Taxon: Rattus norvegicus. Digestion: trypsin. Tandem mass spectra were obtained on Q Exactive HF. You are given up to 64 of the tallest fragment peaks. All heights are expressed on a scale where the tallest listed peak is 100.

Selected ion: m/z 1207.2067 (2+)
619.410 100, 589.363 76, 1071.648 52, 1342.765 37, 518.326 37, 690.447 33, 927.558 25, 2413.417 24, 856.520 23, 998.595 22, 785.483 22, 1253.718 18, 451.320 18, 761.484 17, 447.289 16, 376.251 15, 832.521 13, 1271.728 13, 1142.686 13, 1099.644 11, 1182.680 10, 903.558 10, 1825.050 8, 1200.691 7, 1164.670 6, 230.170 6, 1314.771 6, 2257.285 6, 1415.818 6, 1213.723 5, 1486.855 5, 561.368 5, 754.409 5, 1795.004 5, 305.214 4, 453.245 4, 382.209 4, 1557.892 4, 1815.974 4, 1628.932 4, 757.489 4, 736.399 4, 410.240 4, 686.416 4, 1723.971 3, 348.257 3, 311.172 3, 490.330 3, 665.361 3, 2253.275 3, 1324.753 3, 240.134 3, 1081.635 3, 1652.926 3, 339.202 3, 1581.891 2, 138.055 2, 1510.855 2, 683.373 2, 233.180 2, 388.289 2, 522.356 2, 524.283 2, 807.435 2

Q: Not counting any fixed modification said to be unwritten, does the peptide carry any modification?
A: Yes, the peptide bears a TMTpro tag on the N-terminus and a TMTpro tag on K22.

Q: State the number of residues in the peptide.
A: Residues: 22.

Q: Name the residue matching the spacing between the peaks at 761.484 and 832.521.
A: Between the peaks lies a gap of 71.037, matching alanine (A), for which the residue mass is 71.037.

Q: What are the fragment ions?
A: 451.320 (y1 +K(tmtpro)), 522.356 (y2 +A), 619.410 (y3 +P), 690.447 (y4 +A), 761.484 (y5 +A), 832.521 (y6 +A), 903.558 (y7 +A), 1071.648 (y9 +PA), 1142.686 (y10 +A), 1213.723 (y11 +A), 1314.771 (y12 +T), 1415.818 (y13 +T), 1486.855 (y14 +A), 1557.892 (y15 +A), 1628.932 (y16 +A), 1825.050 (y18 +PV), 376.251 (b1 +(tmtpro)-A), 447.289 (b2 +A), 518.326 (b3 +A), 589.363 (b4 +A), 686.416 (b5 +P), 785.483 (b6 +V), 856.520 (b7 +A), 927.558 (b8 +A), 998.595 (b9 +A), 1099.644 (b10 +T), 1200.691 (b11 +T), 1271.728 (b12 +A), 1342.765 (b13 +A), 1510.855 (b15 +PA), 1581.891 (b16 +A), 1652.926 (b17 +A), 1723.971 (b18 +A), 1795.004 (b19 +A), 1081.635 (b10-H2O), 1182.680 (b11-H2O), 1253.718 (b12-H2O), 1324.753 (b13-H2O), 348.257 (a1), 490.330 (a3), 561.368 (a4), 757.489 (a6), 2413.417 (parent), 240.134 (int. AAP), 311.172 (int. AAAP), 339.202 (int. AAPV), 382.209 (int. PAAAA), 410.240 (int. PVAAA), 453.245 (int. PAAAAA), 305.214 (intact tag)

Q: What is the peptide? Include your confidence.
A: {"(tmtpro)-AAAAPVAAATTAAPAAAAAPAK(tmtpro)": "high, 99%"}

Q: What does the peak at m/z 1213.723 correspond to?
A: The identity of the m/z 1213.723 peak is y11: the last 11 residues (AAPAAAAAPAK), charge 1+.

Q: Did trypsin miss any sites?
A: None.

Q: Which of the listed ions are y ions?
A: y1, y2, y3, y4, y5, y6, y7, y9, y10, y11, y12, y13, y14, y15, y16 and y18.